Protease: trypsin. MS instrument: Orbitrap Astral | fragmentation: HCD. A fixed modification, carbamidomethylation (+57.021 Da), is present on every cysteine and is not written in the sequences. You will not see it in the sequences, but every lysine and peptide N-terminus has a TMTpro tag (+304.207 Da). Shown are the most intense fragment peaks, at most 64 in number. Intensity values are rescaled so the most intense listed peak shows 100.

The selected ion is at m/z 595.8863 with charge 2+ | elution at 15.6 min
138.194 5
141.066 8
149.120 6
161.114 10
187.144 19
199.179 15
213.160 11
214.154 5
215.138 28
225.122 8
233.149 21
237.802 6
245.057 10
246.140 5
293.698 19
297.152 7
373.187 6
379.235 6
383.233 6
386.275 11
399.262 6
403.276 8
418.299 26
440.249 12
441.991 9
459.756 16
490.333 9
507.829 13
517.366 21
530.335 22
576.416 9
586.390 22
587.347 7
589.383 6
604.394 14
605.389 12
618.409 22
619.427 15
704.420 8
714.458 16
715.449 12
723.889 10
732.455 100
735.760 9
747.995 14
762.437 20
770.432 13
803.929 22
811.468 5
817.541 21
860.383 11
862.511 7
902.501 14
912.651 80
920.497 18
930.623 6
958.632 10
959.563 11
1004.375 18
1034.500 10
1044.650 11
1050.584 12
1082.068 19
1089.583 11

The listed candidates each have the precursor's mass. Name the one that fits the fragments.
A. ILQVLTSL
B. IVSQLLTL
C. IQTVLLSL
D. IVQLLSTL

Best fit: B
Matched b and y ions per candidate: 1 for A, 6 for B, 1 for C and 4 for D.

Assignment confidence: 0.95
Identified fragments: 732.455 = b4; 215.138 = y2-H2O; 418.299 = b1; 586.390 = b3-H2O; 233.149 = y2; 517.366 = b2; 604.394 = b3; 958.632 = b6; 930.623 = a6